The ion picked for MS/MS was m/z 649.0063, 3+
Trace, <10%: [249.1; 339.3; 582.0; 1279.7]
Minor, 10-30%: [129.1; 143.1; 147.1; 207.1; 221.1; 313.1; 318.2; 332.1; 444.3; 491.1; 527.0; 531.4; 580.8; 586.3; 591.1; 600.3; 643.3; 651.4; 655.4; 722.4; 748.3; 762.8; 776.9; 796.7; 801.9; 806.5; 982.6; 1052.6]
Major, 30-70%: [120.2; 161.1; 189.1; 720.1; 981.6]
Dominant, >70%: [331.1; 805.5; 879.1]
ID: STFGNEEQAPLKQALPSK (high)
Molecular formula: C85H137N23O29
Bond coverage: 12 of 17
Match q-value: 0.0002
Precursor neutral mass: 1943.997 Da
Residues whose order the peaks leave open: S1-T2, P10-K12, Q13-A14, P16-S17
Explained peaks: imm(F) at 120.2; y1-H2O at 129.1; y1 at 147.1; a2 at 161.1; b2 at 189.1; y3-H2O at 313.1; b3-H2O at 318.2; y3 at 331.1; y4 at 444.3; y9++ at 491.1; y10++ at 527.0; b10++ or y15-H2O+++ at 531.4; y16+++ at 586.3; y11++ at 591.1; y6 at 643.3; y12++ at 655.4; y13++ at 720.1; b7-NH3 at 748.3; y14++ at 776.9; y15++ at 805.5; y16++ at 879.1; y9 at 981.6; y9 M+1 at 982.6; y10 at 1052.6

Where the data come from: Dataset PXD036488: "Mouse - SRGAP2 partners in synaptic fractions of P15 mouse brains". The sample is from Mus musculus. The sample: strain: Swiss; material: brain synaptic membrane fraction; time: postnatal day 15; extract: co-immunoprecipitation, on-bead tryptic digest. Proteins were cut into peptides with trypsin. Setup: Orbitrap Fusion, HCD. The fragment scans are low resolution (about ±0.5 m/z).